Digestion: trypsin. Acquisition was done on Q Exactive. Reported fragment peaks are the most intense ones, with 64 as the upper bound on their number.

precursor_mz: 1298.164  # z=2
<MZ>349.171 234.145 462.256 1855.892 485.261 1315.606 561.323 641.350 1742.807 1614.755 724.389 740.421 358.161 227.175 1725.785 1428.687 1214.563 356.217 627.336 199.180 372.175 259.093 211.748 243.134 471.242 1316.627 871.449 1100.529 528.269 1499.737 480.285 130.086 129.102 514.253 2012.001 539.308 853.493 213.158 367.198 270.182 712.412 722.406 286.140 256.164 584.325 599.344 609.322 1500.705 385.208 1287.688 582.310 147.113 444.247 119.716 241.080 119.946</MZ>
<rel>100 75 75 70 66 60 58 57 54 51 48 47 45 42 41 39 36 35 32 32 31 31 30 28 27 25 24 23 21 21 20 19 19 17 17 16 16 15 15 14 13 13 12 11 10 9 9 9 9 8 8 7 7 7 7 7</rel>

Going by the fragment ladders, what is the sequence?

For the precursor at m/z 1298.164 in charge state 2+, the neutral mass is 2594.313 Da.

From a start of water plus a proton (19.018), the y ions read from the C-terminal end:
y1 147.113: +128.095 = K
y2 234.145: +87.032 = S
y3 349.171: +115.026 = D
y4 462.256: +113.085 = L/I
y5 561.323: +99.067 = V
y6 724.389: +163.066 = Y
y7 871.449: +147.060 = F
y9 1100.529: +229.080 = a gap that may be D + N (this step gives no order)
y10 1214.563: +114.034 = N
y11 1315.606: +101.043 = T
y12 1428.687: +113.081 = L/I
y13 1499.737: +71.050 = A
y14 1614.755: +115.018 = D
y15 1742.807: +128.052 = Q
y16 1855.892: +113.085 = L/I
y ion 2012.001: +156.109 = a gap that may be R, or G + V (this step gives no order)
Going from the last y ion to the whole peptide (MH+): 583.32 = an unread stretch

Series: b; read from: N-terminus; start: a proton (1.007):
b2 227.175: +226.168 = possibly L/I + L/I
b3 356.217: +129.042 = E
b4 485.261: +129.044 = E
b5 584.325: +99.064 = V
b6 641.350: +57.025 = G
b7 740.421: +99.071 = V
b8 853.493: +113.072 = L/I

Sequence with mass gaps: [226.168]EEVGVLQDALTN[229.080]FYVLDSK. L = Leu or Ile.

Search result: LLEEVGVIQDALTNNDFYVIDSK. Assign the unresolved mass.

The gap of 226.168 is LL, calculated 226.168.
The gap of 229.080 is ND, calculated 229.070.
The peptide's calculated mass is 2594.312 Da.

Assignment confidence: 99%
Peak labels: y1-H2O 129.102, y1-NH3 130.086, y1 147.113, a2 199.180, internal VI 213.158, b2 227.175, y2 234.145, internal EE-H2O 241.080, internal LE 243.134, internal VGV 256.164, internal EE 259.093, internal GVI 270.182, internal EVG 286.140, y3 349.171, b3 356.217, internal EEV 358.161, internal LEE 372.175, internal EVGV 385.208, y4-H2O 444.247, y4 462.256, internal LEEV 471.242, b4 485.261, y5 561.323, b5 584.325, b6 641.350, b7-H2O 722.406, y6 724.389, b7 740.421, b8 853.493, y7 871.449, y9 1100.529, y10 1214.563, y11 1315.606, y12 1428.687, y13 1499.737, y14 1614.755, y15-NH3 1725.785, y15 1742.807, y16 1855.892, y18 2012.001